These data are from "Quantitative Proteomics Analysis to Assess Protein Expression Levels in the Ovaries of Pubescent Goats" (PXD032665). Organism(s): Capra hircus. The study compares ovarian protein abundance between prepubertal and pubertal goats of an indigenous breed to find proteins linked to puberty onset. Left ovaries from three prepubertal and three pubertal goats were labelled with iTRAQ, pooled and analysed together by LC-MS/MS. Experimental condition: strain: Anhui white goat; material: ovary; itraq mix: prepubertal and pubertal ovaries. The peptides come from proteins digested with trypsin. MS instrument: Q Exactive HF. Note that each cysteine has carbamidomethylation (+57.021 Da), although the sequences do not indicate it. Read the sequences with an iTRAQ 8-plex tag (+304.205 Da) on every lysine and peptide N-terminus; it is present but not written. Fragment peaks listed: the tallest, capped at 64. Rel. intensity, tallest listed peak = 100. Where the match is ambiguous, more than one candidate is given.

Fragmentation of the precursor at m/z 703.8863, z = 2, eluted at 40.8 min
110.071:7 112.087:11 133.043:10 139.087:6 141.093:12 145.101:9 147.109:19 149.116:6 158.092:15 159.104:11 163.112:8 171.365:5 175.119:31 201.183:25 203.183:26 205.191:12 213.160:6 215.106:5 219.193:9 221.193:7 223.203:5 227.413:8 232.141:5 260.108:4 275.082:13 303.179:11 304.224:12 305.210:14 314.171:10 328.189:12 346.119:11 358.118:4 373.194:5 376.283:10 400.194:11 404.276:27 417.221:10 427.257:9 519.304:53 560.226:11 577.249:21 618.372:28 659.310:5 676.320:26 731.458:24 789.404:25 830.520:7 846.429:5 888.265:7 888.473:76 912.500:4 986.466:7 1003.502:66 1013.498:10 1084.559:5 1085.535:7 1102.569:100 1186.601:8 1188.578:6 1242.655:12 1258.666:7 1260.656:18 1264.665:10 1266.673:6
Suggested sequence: VDVLVCNAGR
Est. probability: 99%
Monoisotopic mass: 1405.7654 Da; Precursor error: -5.3 ppm; Share of listed intensity explained: 56%; Bond coverage: 9 of 9; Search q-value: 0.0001; Species: Capra hircus; Observed mass: 1405.758 Da; Residues the ladder does not order: none
Annotated peaks:
112.09 imm. R-17
133.04 imm. C(cam)
158.09 y1-17
175.12 y1
213.16 internal VL
232.14 y2
260.11 internal VC
275.08 internal CN
303.18 y3
328.19 internal DVL
346.12 internal CNA
376.28 a1
400.19 y4-17
404.28 b1
417.22 y4
427.26 internal DVLV
519.30 b2
560.23 y5-17
577.25 y5
618.37 b3
676.32 y6
731.46 b4
789.40 y7
830.52 b5
888.47 y8
986.47 y9-17
1003.50 y9